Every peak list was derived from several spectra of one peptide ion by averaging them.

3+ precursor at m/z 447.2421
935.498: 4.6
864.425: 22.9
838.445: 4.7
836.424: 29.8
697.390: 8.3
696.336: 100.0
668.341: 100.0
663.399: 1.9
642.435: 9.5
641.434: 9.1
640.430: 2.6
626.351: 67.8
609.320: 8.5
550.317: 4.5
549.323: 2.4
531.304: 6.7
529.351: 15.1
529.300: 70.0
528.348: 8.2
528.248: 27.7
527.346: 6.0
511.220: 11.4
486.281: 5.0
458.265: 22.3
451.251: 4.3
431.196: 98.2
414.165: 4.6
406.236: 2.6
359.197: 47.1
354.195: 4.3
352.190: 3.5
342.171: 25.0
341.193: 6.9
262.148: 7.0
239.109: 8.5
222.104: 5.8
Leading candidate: EYRPPAPAVPSR (prob. 0.99)
Formula: C60H94N18O17 | Theoretical neutral mass: 1338.7044 Da | Intensity explained: 67% | Bonds covered: 6 of 11 | Residues whose order the peaks leave open: E1-P5, S11-R12
Assigned peaks:
935.498: 4.6 = ?
864.425: 22.9 = b8-H2O
838.445: 4.7 = ?
836.424: 29.8 = ?
697.390: 8.3 = y7
696.336: 100.0 = b6-H2O
668.341: 100.0 = ?
663.399: 1.9 = ?
642.435: 9.5 = ?
641.434: 9.1 = ?
640.430: 2.6 = ?
626.351: 67.8 = y6
609.320: 8.5 = y6-NH3
550.317: 4.5 = ?
549.323: 2.4 = ?
531.304: 6.7 = ?
529.351: 15.1 = ?
529.300: 70.0 = y5
528.348: 8.2 = ?
528.248: 27.7 = b4-H2O
527.346: 6.0 = ?
511.220: 11.4 = ?
486.281: 5.0 = ?
458.265: 22.3 = y4
451.251: 4.3 = ?
431.196: 98.2 = b3-H2O
414.165: 4.6 = ?
406.236: 2.6 = ?
359.197: 47.1 = y3
354.195: 4.3 = ?
352.190: 3.5 = ?
342.171: 25.0 = y3-NH3
341.193: 6.9 = y3-H2O
262.148: 7.0 = y2
239.109: 8.5 = ?
222.104: 5.8 = ?

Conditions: Source species: Zea mays. Fragmentation | CID.